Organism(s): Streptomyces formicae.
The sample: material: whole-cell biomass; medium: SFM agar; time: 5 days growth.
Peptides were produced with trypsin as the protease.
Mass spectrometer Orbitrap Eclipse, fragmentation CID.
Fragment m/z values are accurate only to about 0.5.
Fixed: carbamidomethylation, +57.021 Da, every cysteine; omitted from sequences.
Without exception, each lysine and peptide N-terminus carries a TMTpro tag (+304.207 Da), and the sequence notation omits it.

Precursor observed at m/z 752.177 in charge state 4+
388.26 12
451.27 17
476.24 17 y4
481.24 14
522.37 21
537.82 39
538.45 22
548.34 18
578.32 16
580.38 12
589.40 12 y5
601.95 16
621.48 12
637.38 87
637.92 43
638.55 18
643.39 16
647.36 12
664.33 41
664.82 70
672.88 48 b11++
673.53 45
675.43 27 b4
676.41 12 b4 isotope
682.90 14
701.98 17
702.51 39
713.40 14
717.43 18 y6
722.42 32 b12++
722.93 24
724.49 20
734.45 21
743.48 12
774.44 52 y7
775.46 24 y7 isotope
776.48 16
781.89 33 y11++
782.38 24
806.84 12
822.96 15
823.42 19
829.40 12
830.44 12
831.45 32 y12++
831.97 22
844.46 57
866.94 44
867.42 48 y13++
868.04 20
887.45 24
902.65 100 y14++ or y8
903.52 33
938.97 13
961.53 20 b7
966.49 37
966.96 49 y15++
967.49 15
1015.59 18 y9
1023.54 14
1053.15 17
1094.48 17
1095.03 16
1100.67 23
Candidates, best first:
1) AEGLTGQLQAAVDKLQGQIETAR, 0.99
Mods: only the fixed ones
Elemental formula: C117[13C]14H223N33[15N]4O42
Explained intensity: 32%
Cleavages seen: 11 of 22